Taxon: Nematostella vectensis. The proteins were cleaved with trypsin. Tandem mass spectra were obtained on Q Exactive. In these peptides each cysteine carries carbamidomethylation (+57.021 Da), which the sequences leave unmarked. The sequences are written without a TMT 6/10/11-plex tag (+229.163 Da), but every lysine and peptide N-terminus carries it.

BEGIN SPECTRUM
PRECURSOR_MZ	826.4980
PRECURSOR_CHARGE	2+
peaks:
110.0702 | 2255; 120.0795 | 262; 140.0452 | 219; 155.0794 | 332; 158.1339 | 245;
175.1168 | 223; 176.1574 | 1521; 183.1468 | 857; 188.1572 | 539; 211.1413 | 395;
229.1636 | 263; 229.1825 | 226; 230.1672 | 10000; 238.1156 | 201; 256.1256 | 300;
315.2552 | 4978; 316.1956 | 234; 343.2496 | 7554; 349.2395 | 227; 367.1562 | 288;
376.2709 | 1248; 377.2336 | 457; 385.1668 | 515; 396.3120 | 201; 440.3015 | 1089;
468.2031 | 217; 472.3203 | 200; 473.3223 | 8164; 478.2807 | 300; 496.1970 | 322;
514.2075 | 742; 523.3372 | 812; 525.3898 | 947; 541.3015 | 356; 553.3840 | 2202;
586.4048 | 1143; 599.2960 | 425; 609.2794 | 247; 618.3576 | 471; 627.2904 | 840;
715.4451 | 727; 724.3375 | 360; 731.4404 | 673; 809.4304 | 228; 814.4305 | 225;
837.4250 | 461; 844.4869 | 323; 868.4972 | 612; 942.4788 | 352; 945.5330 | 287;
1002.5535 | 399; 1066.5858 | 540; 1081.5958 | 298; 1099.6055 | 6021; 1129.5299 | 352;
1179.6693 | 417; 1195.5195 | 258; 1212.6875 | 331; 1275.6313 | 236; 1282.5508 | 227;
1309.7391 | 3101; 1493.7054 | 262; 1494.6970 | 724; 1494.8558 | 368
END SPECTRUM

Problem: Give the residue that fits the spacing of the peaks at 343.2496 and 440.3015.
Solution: gap=97.0519; residue=proline (P); residue mass=97.0528

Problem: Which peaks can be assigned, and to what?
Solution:
376.2709  y1 +K
473.3223  y2 +P
586.4048  y3 +L
715.4451  y4 +E
844.4869  y5 +E
945.5330  y6 +T
1002.5535  y7 +G
1099.6055  y8 +P
1212.6875  y9 +I
1309.7391  y10 +P
343.2496  b1 +I
440.3015  b2 +P
553.3840  b3 +I
1066.5858  b8
1179.6693  b9 +L
1081.5958  y8-H2O
541.3015  y8-H2O++
315.2552  a1
525.3898  a3
155.0794  internal PG
183.1468  internal PI-CO
211.1413  internal PI
238.1156  internal PGT-H2O
256.1256  internal PGT
385.1668  internal PGTE
514.2075  internal PGTEE
627.2904  internal PGTEEL
230.1672  cleaved tag

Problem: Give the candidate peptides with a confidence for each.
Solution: {"IPIPGTEELPK": "near certain"}

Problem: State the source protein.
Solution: Uncharacterized protein (NEMVEDRAFT_v1g217186, A7STC3), residues 137 to 147.

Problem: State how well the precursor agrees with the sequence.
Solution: A theoretical m/z of 826.5054 puts the error at -8.9 ppm.

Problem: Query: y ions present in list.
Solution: y1, y2, y3, y4, y5, y6, y7, y8, y9 and y10.